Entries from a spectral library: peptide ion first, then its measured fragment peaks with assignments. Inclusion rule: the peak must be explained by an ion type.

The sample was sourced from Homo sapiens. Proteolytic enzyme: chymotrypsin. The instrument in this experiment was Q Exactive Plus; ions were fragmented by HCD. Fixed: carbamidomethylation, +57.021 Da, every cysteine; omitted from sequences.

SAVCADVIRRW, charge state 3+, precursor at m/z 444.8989
131.081 574 a2
133.042 43 imm(C(cam))
143.118 116 int(AV-CO)
159.076 266 b2
159.091 36 imm(W)
171.112 41 int(AV)
232.111 23 int(VC-CO)
240.134 22 b3-H2O
258.145 31 b3
260.106 53 int(VC)
347.101 42 int(CAD)
365.227 289 y5^2+
392.209 25 y9^3+
422.741 28 y6^2+
458.260 198 y7^2+
529.762 60 y8-NH3^2+
538.275 999 y8^2+
587.810 864 y9^2+
613.354 42 y4-NH3
623.328 128 y10^2+
712.419 31 y5-NH3
827.452 43 y6-NH3
898.493 45 y7-NH3
Confidence in the match: high, 99%

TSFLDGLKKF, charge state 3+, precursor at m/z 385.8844
120.081 999 imm(F)
161.092 341 a2
166.086 141 y1
171.076 32 b2-H2O
189.087 155 b2
201.124 27 int(LD-CO)
207.112 559 int(SF-CO)
229.118 34 int(LD)
233.164 310 int(FL-CO)
235.107 207 int(SF)
242.186 36 int(LK)
257.196 84 int(KK)
261.158 75 int(FL)
286.138 75 int(LDG)
294.181 99 y2
296.694 90 y5^2+
318.144 37 b3-H2O
354.208 47 y6^2+
399.223 42 int(LDGL)
401.749 21 y7-H2O^2+
410.749 151 y7^2+
422.274 89 y3
427.301 39 int(GLKK)
484.282 116 y8^2+
527.798 92 y9^2+
592.381 161 y5
707.407 304 y6
820.491 212 y7
Confidence in the match: high, 99%

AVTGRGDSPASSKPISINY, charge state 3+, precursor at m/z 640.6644
136.076 999 imm(Y)
143.118 436 a2
171.113 205 b2
173.128 107 int(VT-CO)
182.081 650 y1
183.149 247 int(PI-CO)
201.123 86 int(VT)
211.144 132 int(PI)
263.138 349 b6-NH3^2+
279.097 279 y2-NH3
280.165 82 int(PIS-H2O)
296.124 280 y2
298.176 169 int(PIS)
411.260 63 int(PISI)
591.322 197 y5-H2O
656.328 84 b14^2+
657.321 167 b7
706.371 76 y6
726.356 65 b8-H2O
744.361 353 b8
747.384 146 b16-H2O^2+
756.391 112 b16^2+
803.936 91 b17-H2O^2+
812.939 86 b17^2+
866.928 108 y17-NH3^2+
869.954 168 b18^2+
870.449 305 b18^2+ iso1
875.438 88 y17^2+
912.452 217 b10
999.481 151 b11
1086.517 226 b12
1214.620 179 b13
Confidence in the match: high, 99%

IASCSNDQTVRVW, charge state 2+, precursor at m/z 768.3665
101.071 67 imm(Q)
133.043 145 imm(C(cam))
157.133 692 a2
159.076 66 int(AS)
159.091 115 imm(W)
185.128 977 b2
205.097 284 y1
220.074 130 int(SC-CO)
244.092 104 int(DQ)
248.069 426 int(SC)
254.149 70 b3-H2O
272.160 226 b3
304.165 233 y2
414.181 107 b4-H2O
460.266 999 y3
559.335 344 y4
616.784 120 b11^2+
632.787 75 y10^2+
660.382 554 y5
667.302 77 y11-H2O^2+
676.306 84 y11^2+
702.814 53 y12-H2O^2+
759.357 117 prec-H2O^2+
771.411 102 y6-NH3
788.440 508 y6
903.465 409 y7
1000.480 93 y8-NH3
1017.509 449 y8
1087.521 120 y9-NH3
1104.541 984 y9
1232.558 133 b11
1264.565 343 y10
1351.604 762 y11
1422.648 265 y12
Confidence in the match: high, 99%

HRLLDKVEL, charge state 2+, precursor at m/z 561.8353
102.056 73 imm(E)
110.072 246 imm(H)
132.102 250 y1
201.123 170 int(LD-CO)
229.118 237 int(LD)
243.134 840 y2-H2O
244.131 131 int(DK)
261.145 85 y2
277.142 68 b2-NH3
294.167 109 b2
318.187 75 b5^2+
373.229 52 b6-H2O^2+
382.233 527 b6^2+
422.761 643 b7-H2O^2+
431.767 903 b7^2+
487.284 64 b8-H2O^2+
488.306 69 y4
496.288 999 b8^2+
520.334 148 b4
552.834 158 prec-H2O^2+
635.363 515 b5
763.459 518 b6
834.532 159 a7
844.517 116 b7-H2O
862.527 313 b7
Confidence in the match: high, 99%